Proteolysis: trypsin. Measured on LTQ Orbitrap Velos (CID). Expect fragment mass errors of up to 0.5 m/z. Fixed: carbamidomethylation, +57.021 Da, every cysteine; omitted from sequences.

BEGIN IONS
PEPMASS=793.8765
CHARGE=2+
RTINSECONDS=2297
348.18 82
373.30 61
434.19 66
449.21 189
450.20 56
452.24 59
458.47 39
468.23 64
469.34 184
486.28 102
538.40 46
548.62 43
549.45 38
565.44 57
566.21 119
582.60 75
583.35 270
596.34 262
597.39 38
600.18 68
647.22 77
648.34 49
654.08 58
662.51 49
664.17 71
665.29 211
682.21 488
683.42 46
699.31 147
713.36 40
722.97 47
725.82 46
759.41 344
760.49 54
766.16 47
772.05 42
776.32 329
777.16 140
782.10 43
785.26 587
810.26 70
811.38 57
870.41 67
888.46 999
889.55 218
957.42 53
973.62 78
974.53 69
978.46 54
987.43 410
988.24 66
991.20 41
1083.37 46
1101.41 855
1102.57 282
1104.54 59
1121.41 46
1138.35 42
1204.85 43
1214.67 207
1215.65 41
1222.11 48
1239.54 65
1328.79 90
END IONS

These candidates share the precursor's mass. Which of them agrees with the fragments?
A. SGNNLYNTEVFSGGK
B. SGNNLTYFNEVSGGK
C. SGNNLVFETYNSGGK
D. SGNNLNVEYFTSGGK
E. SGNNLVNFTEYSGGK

Option D: SGNNLNVEYFTSGGK. Matching the b and y ions to the spectrum gives 10 for A, 8 for B, 8 for C, 17 for D and 10 for E.

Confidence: firm
Identified fragments:
348.18: y4
373.30: b4
449.21: y5
450.20: y5 13C
468.23: b5-H2O
469.34: b5-NH3
486.28: b5
583.35: b6-NH3
596.34: y6
597.39: y6 13C
600.18: b6
665.29: y12 2+
699.31: b7
759.41: y7
760.49: y7 13C
785.26: precursor-H2O 2+
870.41: y8-H2O
888.46: y8
889.55: y8 13C
973.62: b9-H2O
987.43: y9
988.24: y9 13C
1101.41: y10
1102.57: y10 13C
1214.67: y11
1215.65: y11 13C
1239.54: b11
1328.79: y12